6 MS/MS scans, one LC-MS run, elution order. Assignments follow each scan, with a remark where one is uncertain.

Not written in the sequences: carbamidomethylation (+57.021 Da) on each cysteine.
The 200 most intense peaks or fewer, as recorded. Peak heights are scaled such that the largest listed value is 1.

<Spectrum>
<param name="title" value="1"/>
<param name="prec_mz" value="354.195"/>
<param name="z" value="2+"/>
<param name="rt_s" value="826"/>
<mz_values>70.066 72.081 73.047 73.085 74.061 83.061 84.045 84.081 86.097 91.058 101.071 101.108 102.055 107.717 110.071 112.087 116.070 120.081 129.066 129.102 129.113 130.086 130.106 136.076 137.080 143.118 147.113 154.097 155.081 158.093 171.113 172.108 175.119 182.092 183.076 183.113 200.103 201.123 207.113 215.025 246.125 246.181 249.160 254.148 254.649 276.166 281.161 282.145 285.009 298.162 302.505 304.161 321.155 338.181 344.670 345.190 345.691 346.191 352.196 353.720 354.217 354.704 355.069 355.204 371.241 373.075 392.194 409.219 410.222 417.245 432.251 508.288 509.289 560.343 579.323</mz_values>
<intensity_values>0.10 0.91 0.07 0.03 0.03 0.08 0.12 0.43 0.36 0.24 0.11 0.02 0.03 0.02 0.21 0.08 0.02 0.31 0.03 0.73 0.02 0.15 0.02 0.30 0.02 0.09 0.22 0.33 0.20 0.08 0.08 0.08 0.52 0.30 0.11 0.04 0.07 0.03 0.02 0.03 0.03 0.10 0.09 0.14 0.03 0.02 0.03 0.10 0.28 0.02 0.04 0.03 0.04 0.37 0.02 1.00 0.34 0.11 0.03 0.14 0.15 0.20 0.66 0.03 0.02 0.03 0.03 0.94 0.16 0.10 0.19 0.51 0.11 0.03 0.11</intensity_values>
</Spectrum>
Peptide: unknown

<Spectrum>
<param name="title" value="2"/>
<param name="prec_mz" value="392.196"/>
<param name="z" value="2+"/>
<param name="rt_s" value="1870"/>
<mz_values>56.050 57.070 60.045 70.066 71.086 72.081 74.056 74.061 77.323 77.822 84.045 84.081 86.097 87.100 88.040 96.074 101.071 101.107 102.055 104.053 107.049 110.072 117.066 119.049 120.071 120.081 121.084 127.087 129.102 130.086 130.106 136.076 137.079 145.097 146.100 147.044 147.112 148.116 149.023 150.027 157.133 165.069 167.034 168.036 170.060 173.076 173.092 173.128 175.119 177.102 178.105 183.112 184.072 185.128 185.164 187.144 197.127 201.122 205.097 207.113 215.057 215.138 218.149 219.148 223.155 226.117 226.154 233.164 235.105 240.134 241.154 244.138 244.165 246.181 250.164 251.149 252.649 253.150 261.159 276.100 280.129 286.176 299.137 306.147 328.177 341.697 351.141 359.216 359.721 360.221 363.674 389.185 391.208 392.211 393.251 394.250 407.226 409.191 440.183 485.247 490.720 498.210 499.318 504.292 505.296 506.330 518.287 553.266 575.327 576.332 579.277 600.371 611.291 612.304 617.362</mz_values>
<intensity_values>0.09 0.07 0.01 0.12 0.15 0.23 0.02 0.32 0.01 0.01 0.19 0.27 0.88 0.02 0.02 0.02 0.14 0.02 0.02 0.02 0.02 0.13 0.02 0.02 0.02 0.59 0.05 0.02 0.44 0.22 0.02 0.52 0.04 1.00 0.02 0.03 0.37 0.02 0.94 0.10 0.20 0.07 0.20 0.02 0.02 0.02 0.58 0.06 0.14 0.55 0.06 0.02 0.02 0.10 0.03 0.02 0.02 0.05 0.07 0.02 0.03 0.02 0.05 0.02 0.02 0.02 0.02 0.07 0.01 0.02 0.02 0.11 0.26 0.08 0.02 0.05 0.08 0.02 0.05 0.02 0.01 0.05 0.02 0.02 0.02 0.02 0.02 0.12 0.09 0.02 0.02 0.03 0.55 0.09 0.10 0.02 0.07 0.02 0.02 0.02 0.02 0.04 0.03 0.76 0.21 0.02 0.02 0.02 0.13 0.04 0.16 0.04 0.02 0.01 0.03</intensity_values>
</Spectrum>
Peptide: none found

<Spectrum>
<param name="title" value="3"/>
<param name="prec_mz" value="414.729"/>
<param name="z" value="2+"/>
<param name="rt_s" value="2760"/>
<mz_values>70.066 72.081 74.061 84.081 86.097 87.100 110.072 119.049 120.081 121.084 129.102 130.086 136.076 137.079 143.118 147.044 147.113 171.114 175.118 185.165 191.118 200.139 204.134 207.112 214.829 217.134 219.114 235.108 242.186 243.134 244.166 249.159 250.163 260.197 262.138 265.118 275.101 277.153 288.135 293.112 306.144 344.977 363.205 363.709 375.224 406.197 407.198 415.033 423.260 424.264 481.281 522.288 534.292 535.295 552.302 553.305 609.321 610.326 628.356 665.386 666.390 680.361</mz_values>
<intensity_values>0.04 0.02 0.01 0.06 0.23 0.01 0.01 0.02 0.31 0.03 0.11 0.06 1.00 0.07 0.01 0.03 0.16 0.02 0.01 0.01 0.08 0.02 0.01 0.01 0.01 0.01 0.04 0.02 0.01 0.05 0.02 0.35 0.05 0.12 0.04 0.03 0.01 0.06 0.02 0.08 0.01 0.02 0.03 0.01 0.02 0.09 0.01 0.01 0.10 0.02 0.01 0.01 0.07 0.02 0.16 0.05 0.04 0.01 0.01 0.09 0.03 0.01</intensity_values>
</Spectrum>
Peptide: none found

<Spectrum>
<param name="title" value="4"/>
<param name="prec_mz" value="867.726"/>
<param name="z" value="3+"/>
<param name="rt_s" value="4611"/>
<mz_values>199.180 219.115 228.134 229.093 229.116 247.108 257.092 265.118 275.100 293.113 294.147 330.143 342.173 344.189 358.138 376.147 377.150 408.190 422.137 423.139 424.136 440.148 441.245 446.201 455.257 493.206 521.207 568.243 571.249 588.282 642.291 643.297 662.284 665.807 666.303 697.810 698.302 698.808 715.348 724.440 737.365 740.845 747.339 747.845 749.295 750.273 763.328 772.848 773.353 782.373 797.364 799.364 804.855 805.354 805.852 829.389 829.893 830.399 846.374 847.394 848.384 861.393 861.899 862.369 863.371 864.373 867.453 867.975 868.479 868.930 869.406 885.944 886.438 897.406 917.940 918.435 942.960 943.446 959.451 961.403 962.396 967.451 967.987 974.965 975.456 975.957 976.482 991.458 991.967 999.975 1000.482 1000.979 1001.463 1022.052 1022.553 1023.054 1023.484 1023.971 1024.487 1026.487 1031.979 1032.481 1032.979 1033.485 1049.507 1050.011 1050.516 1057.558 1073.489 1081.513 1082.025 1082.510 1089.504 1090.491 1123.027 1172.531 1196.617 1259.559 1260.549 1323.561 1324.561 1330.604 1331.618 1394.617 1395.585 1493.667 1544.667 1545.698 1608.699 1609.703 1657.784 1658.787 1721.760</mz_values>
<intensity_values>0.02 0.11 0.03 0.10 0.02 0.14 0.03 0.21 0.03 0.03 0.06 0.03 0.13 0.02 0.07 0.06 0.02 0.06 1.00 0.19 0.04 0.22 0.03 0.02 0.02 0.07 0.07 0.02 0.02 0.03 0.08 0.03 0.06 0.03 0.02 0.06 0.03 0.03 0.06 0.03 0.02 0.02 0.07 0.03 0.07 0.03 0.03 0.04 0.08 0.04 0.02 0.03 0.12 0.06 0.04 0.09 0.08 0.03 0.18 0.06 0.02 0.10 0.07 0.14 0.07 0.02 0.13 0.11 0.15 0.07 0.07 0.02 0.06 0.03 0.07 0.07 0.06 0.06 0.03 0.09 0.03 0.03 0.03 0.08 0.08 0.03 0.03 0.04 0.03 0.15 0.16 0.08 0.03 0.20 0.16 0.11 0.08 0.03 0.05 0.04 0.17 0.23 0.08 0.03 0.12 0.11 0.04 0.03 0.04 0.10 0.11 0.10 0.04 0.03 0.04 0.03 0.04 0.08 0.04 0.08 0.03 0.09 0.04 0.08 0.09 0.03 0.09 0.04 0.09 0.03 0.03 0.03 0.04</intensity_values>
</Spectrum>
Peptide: no confident match

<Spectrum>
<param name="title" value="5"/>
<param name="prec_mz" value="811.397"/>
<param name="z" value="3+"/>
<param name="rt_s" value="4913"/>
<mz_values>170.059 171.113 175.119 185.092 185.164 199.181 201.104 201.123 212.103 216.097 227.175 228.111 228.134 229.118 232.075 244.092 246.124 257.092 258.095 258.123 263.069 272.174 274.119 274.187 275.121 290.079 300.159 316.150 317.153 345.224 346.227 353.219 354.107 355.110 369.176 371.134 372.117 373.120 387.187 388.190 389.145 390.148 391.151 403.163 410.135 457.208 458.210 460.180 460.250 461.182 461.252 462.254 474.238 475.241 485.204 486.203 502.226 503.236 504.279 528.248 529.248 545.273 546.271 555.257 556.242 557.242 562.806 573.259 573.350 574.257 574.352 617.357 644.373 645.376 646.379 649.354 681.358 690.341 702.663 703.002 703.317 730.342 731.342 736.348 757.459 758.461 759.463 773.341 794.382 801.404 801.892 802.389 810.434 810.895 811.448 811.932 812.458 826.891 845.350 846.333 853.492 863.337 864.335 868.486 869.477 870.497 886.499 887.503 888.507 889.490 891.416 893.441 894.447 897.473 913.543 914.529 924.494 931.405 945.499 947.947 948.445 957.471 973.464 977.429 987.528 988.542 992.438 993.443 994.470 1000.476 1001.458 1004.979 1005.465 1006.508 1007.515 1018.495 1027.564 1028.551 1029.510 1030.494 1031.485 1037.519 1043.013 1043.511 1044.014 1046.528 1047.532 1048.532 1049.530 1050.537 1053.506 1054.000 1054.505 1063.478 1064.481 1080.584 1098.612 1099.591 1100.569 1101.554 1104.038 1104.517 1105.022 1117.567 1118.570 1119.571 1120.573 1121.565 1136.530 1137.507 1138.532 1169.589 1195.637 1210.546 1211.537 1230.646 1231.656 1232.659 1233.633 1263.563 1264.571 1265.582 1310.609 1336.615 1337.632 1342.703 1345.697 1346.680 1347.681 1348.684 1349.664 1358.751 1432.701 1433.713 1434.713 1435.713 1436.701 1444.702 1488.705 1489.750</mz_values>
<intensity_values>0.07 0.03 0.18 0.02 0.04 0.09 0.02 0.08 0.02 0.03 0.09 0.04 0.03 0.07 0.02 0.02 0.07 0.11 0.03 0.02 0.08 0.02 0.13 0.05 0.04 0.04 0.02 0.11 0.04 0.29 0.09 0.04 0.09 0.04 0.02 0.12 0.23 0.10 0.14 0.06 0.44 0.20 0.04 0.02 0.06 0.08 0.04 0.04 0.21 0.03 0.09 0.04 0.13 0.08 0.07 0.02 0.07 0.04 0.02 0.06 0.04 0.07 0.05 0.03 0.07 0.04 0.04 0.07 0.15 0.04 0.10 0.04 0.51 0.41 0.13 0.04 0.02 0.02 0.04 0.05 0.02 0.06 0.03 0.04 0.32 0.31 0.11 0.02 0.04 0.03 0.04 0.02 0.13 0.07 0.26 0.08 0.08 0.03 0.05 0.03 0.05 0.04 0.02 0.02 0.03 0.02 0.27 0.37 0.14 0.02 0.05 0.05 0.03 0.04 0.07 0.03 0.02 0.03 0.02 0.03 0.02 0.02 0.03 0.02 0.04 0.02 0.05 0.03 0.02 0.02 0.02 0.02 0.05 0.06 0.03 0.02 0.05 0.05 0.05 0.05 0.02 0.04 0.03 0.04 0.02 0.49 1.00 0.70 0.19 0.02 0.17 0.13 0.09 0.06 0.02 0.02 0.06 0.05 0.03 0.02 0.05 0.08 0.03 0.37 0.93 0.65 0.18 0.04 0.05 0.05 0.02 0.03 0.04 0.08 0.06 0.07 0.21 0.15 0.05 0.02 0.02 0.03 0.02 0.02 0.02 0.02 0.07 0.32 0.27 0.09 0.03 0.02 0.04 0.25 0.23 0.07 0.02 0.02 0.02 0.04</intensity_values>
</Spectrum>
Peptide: no peptide assigned
A peptide near this m/z would explain some peaks: WSDLACEIALDAVR, charge 2, m/z 809.90; its peaks: 175.119 y1 | 274.119 b2 | 274.187 y2 | 345.224 y3 | 389.145 b3 | 460.250 y4 | 502.226 b4 | 644.373 y6 | 757.459 y7 | 886.499 y8 | 1046.528 y9 | 1117.567 y10 | 1230.646 y11 | 1432.701 y13

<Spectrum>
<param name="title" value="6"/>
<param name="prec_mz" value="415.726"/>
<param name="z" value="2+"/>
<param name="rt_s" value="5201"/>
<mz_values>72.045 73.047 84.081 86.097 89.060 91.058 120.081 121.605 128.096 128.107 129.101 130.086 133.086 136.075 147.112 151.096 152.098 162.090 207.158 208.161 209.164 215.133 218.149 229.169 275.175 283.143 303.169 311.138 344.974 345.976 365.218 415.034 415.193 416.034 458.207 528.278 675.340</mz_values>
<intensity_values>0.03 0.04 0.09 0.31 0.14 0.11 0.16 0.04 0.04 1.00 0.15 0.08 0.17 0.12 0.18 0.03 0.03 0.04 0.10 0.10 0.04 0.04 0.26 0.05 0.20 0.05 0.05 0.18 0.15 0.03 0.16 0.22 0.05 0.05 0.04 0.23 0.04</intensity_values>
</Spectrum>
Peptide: no confident match

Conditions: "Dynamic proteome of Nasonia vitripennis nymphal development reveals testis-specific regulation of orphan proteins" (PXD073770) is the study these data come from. The analysed material came from Nasonia vitripennis. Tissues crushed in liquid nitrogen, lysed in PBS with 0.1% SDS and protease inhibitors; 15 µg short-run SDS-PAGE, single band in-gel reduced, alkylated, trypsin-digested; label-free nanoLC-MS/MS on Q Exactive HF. The peptides result from digestion with trypsin. Measurements were performed with Q Exactive HF as the instrument.